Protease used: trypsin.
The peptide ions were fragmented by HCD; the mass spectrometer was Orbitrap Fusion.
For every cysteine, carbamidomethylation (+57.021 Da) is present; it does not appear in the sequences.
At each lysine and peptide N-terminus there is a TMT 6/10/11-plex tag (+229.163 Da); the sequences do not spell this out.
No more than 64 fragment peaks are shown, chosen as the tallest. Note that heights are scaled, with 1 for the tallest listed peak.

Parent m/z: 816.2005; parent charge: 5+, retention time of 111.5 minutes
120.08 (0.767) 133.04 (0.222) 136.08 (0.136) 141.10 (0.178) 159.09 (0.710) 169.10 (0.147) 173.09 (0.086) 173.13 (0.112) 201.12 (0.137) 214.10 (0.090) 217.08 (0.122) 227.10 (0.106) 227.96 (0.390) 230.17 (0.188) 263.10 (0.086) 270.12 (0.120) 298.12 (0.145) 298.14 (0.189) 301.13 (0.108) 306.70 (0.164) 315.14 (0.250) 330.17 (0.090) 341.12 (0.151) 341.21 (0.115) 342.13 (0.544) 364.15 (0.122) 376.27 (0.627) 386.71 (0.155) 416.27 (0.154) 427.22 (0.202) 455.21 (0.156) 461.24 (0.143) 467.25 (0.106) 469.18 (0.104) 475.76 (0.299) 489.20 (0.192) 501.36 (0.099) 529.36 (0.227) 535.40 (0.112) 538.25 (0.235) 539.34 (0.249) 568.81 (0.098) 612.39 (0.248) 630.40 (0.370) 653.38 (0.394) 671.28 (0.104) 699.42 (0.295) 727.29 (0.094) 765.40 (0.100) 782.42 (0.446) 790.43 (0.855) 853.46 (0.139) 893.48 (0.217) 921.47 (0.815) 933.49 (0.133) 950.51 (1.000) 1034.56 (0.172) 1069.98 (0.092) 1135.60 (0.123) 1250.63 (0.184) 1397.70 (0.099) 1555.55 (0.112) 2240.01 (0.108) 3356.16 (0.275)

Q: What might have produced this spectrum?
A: VSLTCMITDFFPEDITVEWQWNGQPAENYK
Confidence: near certain

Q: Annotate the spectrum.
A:
y1	376.27
y2	539.34
y3	653.38
y4	782.42
y5	853.46
y6	950.51
y6²⁺	475.76
b2	416.27
b3	529.36
b4	630.40
b5	790.43
b6	921.47
b7	1034.56
b8	1135.60
b9	1250.63
b10	1397.70
y4-NH3	765.40
y6-NH3	933.49
y6-NH3²⁺	467.25
b4-H2O	612.39
a3	501.36
a6	893.48
internal PA-CO	141.10
internal PA	169.10
internal SL-CO	173.13
internal SL	201.12
internal TD	217.08
internal PE	227.10
internal DF	263.10
internal PAE	298.14
internal WN	301.13
internal WQ	315.14
internal ITD	330.17
internal PED	342.13
internal TDF	364.15
internal PEDI	455.21
internal FPED	489.20
imm F	120.08
imm C(cam)	133.04
imm Y	136.08
imm W	159.09
cleaved tag	230.17

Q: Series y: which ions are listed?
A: y1, y2, y3, y4, y5 and y6.

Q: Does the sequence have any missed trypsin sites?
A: Zero missed sites.

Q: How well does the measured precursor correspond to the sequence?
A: The calculated m/z is 816.2021, so the error is -2.0 ppm.